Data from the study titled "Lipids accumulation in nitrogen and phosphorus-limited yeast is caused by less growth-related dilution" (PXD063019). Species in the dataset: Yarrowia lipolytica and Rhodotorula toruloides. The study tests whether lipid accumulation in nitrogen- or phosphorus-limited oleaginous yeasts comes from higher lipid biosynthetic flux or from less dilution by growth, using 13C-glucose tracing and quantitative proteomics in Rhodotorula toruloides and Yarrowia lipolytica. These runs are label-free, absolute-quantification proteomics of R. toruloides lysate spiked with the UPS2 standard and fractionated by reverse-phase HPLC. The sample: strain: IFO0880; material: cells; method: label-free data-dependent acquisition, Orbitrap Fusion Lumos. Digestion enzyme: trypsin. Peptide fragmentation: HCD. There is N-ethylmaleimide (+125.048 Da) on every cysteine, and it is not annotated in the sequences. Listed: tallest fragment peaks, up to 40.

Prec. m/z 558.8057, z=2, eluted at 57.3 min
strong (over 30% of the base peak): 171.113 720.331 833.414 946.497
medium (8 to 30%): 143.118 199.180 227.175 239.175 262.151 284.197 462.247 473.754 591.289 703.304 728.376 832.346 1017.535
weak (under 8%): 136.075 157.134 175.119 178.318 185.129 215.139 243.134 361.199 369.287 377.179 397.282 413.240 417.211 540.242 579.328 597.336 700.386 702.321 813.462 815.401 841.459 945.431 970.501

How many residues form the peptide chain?
It has 9 residues.

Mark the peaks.
143.118: a2
157.134: internal-AI-CO
171.113: b2
175.119: y1
185.129: internal-AI
199.180: internal-II-CO
215.139: internal-IE-CO
227.175: internal-II
243.134: internal-IE
284.197: b3
361.199: y2
369.287: a4
397.282: b4
417.211: y6^2+
462.247: y3
473.754: y7^2+
591.289: y4
702.321: y5-H2O
703.304: y5-NH3
720.331: y5
815.401: y6-H2O
833.414: y6
946.497: y7
1017.535: y8

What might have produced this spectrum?
VAIIEETWR
Confidence: high, 99%

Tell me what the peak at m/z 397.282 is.
The ion b4 gives the peak at m/z 397.282; it corresponds to the first 4 residues (VAII), charge 1+.

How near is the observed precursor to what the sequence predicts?
Calculation gives m/z 558.8060, hence an error of -0.6 ppm.

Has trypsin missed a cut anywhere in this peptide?
None.

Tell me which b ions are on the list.
b2, b3 and b4.